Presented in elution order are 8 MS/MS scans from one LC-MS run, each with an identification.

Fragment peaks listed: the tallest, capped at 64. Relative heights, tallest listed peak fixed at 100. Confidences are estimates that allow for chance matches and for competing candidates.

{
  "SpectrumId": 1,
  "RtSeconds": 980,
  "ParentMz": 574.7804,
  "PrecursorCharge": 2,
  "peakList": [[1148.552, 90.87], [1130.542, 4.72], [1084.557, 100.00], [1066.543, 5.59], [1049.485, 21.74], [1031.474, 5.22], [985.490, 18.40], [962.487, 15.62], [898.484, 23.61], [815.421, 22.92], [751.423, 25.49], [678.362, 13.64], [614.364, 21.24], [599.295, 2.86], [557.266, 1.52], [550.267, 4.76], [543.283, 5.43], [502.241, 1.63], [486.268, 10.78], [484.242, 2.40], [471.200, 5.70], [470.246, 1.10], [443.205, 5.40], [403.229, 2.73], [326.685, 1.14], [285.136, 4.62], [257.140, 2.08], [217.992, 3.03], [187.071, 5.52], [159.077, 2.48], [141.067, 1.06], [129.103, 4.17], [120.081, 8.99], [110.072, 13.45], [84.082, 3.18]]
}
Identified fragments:
y3	403.229
y4	550.267
y5	678.362
y6	815.421
y7	962.487
b2	187.071
b4	471.200
b5	599.295
b8	1031.474
y4-CH4SO	486.268
y5-CH4SO	614.364
y6-CH4SO	751.423
b7-NH3(2+)	443.205
a2	159.077
precursor	1148.552
Imm-K-NH3	84.082
Imm-H	110.072
Imm-F	120.081
Best match: GEFHKM(ox)REV
Assignment confidence: near certain

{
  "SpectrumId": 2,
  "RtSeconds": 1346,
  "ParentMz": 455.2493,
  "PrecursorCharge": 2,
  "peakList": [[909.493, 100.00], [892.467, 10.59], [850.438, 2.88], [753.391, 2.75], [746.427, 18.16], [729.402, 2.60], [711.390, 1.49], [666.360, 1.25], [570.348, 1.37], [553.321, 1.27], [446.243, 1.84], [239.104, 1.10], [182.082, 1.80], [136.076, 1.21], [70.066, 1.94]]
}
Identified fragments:
y1	182.082
y2	239.104
y6	666.360
y7	753.391
b5	570.348
b5-NH3	553.321
b7-NH3	711.390
precursor-H2O(2+)	446.243
precursor	909.493
Imm-Y	136.076
Best match: RSGIRTGY
Assignment confidence: very likely

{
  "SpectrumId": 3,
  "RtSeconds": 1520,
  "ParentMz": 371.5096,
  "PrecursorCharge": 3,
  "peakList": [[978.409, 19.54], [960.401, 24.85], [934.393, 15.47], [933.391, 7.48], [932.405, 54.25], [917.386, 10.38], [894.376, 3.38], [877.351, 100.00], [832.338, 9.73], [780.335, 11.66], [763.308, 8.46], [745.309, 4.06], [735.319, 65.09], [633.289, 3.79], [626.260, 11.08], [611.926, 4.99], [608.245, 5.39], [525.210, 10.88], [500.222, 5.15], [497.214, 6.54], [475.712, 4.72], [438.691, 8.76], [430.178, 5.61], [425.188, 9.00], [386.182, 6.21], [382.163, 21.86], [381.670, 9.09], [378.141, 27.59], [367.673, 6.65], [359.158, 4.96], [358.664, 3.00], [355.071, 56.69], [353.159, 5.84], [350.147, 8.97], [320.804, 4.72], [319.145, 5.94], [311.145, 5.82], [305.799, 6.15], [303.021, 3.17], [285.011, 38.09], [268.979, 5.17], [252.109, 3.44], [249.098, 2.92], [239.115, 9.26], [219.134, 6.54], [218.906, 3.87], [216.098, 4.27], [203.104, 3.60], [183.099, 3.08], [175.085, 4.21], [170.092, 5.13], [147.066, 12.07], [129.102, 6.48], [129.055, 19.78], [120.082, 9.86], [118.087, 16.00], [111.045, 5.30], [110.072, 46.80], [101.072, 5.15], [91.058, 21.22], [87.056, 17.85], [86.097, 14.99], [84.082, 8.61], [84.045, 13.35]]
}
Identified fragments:
y1	118.087
y2	219.134
b6	780.335
b7	894.376
b3-NH3	378.141
b4-NH3	525.210
b5-NH3	626.260
b6-NH3	763.308
b6-H2O(2+)	381.670
b6-NH3(2+)	382.163
b7-NH3	877.351
b7-H2O(2+)	438.691
b8-NH3	978.409
a1	101.072
internal-THN	353.159
internal-HFT	386.182
internal-FTHN	500.222
Imm-E-H2O	84.045
Imm-N	87.056
Imm-H	110.072
Imm-F	120.082
Best match: QEHFTHNTV
Assignment confidence: very likely

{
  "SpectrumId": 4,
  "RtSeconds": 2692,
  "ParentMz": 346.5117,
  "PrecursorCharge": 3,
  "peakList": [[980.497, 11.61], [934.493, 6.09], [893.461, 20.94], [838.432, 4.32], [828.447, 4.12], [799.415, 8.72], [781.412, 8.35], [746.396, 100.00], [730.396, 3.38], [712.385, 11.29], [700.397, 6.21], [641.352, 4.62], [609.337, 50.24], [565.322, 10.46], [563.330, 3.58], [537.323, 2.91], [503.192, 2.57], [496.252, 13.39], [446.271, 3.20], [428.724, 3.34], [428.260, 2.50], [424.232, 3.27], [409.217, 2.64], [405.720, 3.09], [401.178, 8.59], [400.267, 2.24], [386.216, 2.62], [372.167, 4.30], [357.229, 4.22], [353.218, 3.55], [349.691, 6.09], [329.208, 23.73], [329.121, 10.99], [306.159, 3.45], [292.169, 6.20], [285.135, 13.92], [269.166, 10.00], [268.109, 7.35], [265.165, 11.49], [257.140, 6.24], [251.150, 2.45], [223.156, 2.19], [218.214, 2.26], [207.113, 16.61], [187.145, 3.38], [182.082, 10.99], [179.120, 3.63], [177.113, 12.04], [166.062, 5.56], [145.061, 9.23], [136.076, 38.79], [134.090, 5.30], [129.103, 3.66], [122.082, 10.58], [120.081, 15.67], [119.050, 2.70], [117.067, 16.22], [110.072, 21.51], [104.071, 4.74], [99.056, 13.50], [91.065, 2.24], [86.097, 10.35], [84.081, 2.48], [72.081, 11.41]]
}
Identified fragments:
y1	182.082
y4	496.252
y5	609.337
y6	746.396
y7	893.461
y8	980.497
b2	145.061
b6(2+)	349.691
b8(2+)	428.724
b8-H2O	838.432
a2	117.067
internal-HI-CO	223.156
internal-HI	251.150
internal-FH-CO	257.140
internal-FH	285.135
internal-SFH	372.167
internal-IRAS	428.260
Imm-L/I	86.097
Imm-H	110.072
Imm-F	120.081
Imm-Y	136.076
Best match: GSFHIRASY
Assignment confidence: near certain

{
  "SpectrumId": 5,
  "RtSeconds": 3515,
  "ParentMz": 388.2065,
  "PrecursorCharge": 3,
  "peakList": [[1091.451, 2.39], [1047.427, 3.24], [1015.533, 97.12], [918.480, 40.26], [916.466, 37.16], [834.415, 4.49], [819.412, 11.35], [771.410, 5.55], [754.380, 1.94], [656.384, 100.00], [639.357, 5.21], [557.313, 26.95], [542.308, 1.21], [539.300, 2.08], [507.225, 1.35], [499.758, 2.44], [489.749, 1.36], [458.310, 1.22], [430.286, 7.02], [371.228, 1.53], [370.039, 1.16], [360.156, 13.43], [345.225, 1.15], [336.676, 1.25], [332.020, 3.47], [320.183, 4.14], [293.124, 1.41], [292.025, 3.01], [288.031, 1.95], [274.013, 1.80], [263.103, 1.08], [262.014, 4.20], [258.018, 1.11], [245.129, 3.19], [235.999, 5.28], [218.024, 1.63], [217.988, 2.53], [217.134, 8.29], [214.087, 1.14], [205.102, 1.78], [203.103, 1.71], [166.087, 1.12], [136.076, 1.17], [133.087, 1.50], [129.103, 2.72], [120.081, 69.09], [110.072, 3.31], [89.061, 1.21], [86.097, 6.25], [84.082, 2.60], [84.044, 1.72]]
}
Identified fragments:
y3	430.286
y5	656.384
y6	771.410
y7	918.480
y8	1015.533
b2	245.129
b4	507.225
y4-NH3	542.308
y5-NH3	639.357
y5-NH3(2+)	320.183
y6-NH3	754.380
y8-NH3(2+)	499.758
a2	217.134
internal-FD	263.103
internal-PFD	360.156
Imm-E-H2O	84.044
Imm-F	120.081
Best match: FPFDPERRV
Assignment confidence: near certain

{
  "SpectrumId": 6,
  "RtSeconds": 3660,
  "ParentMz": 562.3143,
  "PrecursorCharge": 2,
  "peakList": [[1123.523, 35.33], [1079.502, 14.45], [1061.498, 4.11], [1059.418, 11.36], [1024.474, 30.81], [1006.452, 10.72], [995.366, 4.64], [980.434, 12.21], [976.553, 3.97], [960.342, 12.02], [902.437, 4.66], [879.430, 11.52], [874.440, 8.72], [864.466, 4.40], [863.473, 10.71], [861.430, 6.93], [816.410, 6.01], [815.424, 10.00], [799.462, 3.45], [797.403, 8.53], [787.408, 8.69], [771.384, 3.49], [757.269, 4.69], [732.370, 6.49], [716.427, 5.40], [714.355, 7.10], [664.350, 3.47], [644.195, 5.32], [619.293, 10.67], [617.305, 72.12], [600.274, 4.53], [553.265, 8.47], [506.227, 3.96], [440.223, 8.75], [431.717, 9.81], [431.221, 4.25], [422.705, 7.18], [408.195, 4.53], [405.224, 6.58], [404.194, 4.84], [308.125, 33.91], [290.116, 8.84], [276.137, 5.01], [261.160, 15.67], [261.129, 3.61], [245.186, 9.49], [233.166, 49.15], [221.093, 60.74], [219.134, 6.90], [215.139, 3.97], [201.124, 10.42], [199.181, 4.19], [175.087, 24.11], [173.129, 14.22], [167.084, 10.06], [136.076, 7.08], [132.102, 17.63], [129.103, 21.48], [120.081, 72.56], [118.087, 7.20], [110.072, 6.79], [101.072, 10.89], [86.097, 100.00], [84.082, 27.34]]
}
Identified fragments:
y1	132.102
y2	245.186
y6	716.427
y7	863.473
y8	976.553
b2	261.160
b3	408.195
b5	664.350
b7(2+)	440.223
b7-H2O	861.430
b7-H2O(2+)	431.221
a2	233.166
internal-M(ox)KQ	404.194
Imm-K-NH3	84.082
Imm-L/I	86.097
Imm-Q	101.072
Imm-F	120.081
Best match: FLM(ox)KQQSLL
Assignment confidence: near certain

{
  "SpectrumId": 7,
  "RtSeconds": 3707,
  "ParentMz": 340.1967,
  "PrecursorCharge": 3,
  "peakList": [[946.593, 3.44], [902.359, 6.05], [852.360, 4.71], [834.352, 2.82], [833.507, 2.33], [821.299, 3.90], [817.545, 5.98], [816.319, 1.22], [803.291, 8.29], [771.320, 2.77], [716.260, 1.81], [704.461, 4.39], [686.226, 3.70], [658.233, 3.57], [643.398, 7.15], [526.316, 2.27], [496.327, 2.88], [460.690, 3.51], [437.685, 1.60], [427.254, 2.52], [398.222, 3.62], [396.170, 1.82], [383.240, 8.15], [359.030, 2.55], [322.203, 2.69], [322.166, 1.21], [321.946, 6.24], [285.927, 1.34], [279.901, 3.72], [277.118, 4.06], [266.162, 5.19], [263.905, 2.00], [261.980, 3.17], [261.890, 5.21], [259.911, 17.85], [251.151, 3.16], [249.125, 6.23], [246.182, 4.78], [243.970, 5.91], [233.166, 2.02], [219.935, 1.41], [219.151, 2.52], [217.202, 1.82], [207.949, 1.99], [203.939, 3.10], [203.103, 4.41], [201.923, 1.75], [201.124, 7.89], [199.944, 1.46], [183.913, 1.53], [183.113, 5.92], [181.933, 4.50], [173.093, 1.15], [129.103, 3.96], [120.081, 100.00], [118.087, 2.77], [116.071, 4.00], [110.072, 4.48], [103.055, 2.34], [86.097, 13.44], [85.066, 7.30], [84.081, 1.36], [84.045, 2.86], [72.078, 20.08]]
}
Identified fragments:
y1	118.087
y2	246.182
y3	383.240
y4	496.327
y5	643.398
y5(2+)	322.203
b2	277.118
y7-H2O(2+)	427.254
a2	249.125
internal-IH	251.151
internal-HK	266.162
internal-FIH	398.222
internal-FIHK	526.316
Imm-E-H2O	84.045
Imm-K-NH3	84.081
Imm-L/I	86.097
Imm-H	110.072
Imm-F	120.081
Best match: FEVFIHKV
Assignment confidence: near certain

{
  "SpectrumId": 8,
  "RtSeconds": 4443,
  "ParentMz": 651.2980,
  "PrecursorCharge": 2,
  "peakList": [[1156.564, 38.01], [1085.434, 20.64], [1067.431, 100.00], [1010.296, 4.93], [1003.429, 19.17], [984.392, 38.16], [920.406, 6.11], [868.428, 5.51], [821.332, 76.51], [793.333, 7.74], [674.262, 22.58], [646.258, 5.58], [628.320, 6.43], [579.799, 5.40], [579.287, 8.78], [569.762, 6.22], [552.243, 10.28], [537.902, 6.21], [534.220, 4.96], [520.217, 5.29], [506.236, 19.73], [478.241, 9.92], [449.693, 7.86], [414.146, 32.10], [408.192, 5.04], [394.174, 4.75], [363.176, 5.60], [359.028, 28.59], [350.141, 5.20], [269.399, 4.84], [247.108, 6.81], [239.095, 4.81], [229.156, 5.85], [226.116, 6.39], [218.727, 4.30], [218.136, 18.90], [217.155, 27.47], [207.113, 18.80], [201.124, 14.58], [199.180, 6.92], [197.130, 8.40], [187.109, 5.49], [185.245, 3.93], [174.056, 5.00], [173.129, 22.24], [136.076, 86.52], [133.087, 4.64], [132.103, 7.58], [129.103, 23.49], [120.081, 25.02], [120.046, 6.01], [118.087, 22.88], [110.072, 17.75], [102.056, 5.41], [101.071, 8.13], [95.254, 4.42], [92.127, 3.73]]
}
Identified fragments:
y1	118.087
y2	217.155
b3	414.146
b5	674.262
b6	821.332
b7	984.392
b8	1085.434
b8-H2O	1067.431
b8-H2O(2+)	534.220
a1	120.046
a6	793.333
internal-TV-CO	173.129
internal-TV	201.124
internal-PYF	408.192
Imm-E	102.056
Imm-H	110.072
Imm-F	120.081
Imm-Y	136.076
Best match: M(ox)EHPYFYTVV
Assignment confidence: near certain

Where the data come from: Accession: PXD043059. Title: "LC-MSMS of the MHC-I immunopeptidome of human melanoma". Biological source: Homo sapiens. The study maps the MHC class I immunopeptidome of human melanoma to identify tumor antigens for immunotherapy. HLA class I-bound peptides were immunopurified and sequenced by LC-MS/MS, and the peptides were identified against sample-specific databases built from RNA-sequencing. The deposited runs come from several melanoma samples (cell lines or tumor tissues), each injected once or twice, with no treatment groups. Sample details: extract: MHC class I immunoprecipitated peptides. Take into account that no protease digestion was applied to these peptides. Tandem mass spectra were obtained on orbitrap.